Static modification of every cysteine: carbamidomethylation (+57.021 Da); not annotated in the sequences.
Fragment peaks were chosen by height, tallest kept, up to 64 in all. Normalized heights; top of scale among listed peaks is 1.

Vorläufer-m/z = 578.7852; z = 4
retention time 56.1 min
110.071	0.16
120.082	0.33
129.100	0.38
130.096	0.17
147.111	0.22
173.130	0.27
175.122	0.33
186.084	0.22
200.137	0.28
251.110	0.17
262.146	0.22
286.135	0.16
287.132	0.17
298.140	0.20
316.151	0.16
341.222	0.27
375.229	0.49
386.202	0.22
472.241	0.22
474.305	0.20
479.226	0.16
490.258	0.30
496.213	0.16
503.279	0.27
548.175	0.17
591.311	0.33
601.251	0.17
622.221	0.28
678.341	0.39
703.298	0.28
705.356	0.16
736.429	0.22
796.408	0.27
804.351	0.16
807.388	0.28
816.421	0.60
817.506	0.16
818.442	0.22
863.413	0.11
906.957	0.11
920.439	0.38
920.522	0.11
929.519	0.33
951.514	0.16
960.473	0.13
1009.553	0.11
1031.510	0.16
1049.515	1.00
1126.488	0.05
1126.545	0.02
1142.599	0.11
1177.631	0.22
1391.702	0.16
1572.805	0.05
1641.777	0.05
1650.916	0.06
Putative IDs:
  GQMM[+15.9949]GTVTVDVKEIESTDLSR (55%)
  GQM[+15.9949]MGTVTVDVKEIESTDLSR (45%)
The site of the modification is ambiguous.
What each peak is under the best match:
175.12	y1
262.15	y2
375.23	y3
490.26	y4
591.31	y5
678.34	y6
807.39	y7
1049.52	y9
1391.70	y12
796.41	y14++
186.08	b2
622.22	b6
1031.51	y9-H2O
703.30	b7-H2O
804.35	b8-H2O
298.14	internal-TVD-H2O
316.15	internal-TVD
472.24	internal-DVKE

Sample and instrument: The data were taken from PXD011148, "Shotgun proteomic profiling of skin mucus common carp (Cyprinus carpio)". The sample originates from Cyprinus carpio. The sample: material: skin mucus; treatment: Ichthyophthirius multifiliis exposure by cohabitation; time: 1 day post-exposure; group: exposed 1 day. The peptides result from digestion with trypsin. Spectra were acquired on TripleTOF 5600.